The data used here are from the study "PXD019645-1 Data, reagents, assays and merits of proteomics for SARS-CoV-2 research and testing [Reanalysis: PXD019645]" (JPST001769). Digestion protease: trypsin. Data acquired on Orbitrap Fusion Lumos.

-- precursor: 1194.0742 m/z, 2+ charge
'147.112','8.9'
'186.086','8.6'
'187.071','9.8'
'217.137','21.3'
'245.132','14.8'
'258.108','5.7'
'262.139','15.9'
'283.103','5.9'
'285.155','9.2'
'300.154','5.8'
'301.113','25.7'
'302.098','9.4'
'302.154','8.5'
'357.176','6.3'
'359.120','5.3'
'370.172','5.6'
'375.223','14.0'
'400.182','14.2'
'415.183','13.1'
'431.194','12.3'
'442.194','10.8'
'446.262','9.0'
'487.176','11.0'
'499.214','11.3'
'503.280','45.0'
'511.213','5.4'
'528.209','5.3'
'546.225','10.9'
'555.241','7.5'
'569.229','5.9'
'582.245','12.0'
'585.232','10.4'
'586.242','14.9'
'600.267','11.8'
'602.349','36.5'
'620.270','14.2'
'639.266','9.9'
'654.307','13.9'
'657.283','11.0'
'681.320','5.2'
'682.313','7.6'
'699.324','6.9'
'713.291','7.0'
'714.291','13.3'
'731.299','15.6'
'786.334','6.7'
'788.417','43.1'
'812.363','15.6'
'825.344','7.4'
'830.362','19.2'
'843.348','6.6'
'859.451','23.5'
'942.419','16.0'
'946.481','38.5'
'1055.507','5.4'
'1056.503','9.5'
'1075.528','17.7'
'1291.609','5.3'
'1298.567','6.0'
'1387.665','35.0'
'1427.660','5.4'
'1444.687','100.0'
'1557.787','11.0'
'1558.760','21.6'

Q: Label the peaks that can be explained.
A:
m/z 147.112: y1
m/z 262.139: y2
m/z 375.223: y3
m/z 446.262: y4
m/z 503.280: y5
m/z 602.349: y6
m/z 788.417: y8
m/z 859.451: y9
m/z 946.481: y10
m/z 1075.528: y11
m/z 1387.665: y14
m/z 1444.687: y15
m/z 1557.787: y16
m/z 245.132: b2
m/z 302.154: b3
m/z 431.194: b4
m/z 546.225: b5
m/z 731.299: b7
m/z 830.362: b8
m/z 1427.660: y15-NH3
m/z 528.209: b5-H2O
m/z 585.232: b6-H2O
m/z 713.291: b7-H2O
m/z 812.363: b8-H2O
m/z 217.137: a2
m/z 186.086: int GQ
m/z 187.071: int GE
m/z 258.108: int QE
m/z 285.155: int GQV
m/z 300.154: int LGE
m/z 301.113: int DGQ
m/z 302.098: int GED
m/z 357.176: int AGEV
m/z 359.120: int GEDG
m/z 370.172: int GPSQ
m/z 400.182: int DGQV
m/z 415.183: int LGED
m/z 442.194: int PSQE

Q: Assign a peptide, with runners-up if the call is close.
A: MLGEDGQVIGPSQESAGEVGALDK (0.99)

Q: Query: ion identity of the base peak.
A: m/z 1444.687 is due to y15, that is, the last 15 residues (GPSQESAGEVGALDK), charge 1+.

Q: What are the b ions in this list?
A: b2, b3, b4, b5, b7 and b8.

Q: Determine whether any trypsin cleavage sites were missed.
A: No.

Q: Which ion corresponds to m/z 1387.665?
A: The peak at m/z 1387.665 is the ion y14, which here means the last 14 residues (PSQESAGEVGALDK), charge 1+.